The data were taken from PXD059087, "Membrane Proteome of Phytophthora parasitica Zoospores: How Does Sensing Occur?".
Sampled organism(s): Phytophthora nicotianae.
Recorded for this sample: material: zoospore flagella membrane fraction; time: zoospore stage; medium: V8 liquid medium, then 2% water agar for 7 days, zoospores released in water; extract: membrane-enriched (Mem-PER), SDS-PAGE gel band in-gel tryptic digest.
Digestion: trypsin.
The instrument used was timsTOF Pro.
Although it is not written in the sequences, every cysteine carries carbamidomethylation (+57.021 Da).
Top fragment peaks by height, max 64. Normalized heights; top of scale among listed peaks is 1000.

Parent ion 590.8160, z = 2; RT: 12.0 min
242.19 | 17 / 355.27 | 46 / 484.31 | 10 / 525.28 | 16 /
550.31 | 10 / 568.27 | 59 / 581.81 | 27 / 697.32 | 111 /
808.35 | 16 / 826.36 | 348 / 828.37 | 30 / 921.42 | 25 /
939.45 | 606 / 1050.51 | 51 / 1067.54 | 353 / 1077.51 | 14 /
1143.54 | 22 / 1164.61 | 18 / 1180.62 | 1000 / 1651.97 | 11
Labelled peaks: y4 = 568.27, y5 +E = 697.32, y6 +Q[Deamidated] = 826.36, y7 +I = 939.45, y8 +K = 1067.54, b3 +IKI = 355.27, b4 +Q[Deamidated] = 484.31, y6-H2O = 808.35, y7-H2O = 921.42, y8-NH3 = 1050.51, y8-H2O²⁺ = 525.28, precursor-H2O²⁺ = 581.81, precursor = 1180.62
Plausible peptides:
1. IKIQ[Deamidated]EEYTR: 99%
Modified residues: deamidation on Q4 | Chemical formula: C52H85N13O18 | Calculated mass: 1179.6136 Da | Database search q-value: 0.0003 | Order not shown by the fragments: E6-R9